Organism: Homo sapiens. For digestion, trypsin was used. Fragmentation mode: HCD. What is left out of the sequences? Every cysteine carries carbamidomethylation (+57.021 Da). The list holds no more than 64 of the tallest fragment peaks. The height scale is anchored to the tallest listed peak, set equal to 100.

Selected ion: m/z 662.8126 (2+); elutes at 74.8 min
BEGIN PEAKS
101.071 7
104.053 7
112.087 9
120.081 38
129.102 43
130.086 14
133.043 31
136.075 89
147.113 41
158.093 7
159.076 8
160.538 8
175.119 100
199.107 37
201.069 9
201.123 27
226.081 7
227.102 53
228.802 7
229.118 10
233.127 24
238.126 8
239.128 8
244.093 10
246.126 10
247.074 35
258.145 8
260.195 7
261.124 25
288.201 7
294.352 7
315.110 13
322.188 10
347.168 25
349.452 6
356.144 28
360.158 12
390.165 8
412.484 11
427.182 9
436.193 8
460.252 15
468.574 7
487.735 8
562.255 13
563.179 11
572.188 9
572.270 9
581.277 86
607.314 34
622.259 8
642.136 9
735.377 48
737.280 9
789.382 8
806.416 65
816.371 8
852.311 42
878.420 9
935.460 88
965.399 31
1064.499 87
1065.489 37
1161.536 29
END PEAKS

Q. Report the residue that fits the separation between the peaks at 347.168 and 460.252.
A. Gap: 113.084 | Match: leucine or isoleucine (L/I) | Residue mass: 113.084

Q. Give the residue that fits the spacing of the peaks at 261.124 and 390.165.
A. The two peaks differ by 129.041; this matches glutamate (E), residue mass 129.043.

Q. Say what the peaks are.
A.
175.119: y(1)
347.168: y(3)
460.252: y(4)
607.314: y(5)
735.377: y(6)
806.416: y(7)
935.460: y(8)
1064.499: y(9)
581.277: y(10) 2+
261.124: b(2)
390.165: b(3)
158.093: y(1)-NH3
789.382: y(7)-NH3
572.270: y(10)-H2O 2+
233.127: a(2)
199.107: int PE-CO
227.102: int PE
356.144: int PEE
427.182: int PEEA
101.071: Imm-Q
112.087: Imm-R-NH3
120.081: Imm-F
136.075: Imm-Y

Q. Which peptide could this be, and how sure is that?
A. YPEEAQFLGDR
How sure: confident, 99%

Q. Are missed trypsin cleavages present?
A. None present.

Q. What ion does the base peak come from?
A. m/z 175.119 corresponds to y(1), i.e. the last residue (R), charge 1+.

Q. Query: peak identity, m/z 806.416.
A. m/z 806.416: y(7), the last 7 residues (AQFLGDR), charge 1+.

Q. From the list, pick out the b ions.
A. b2 and b3.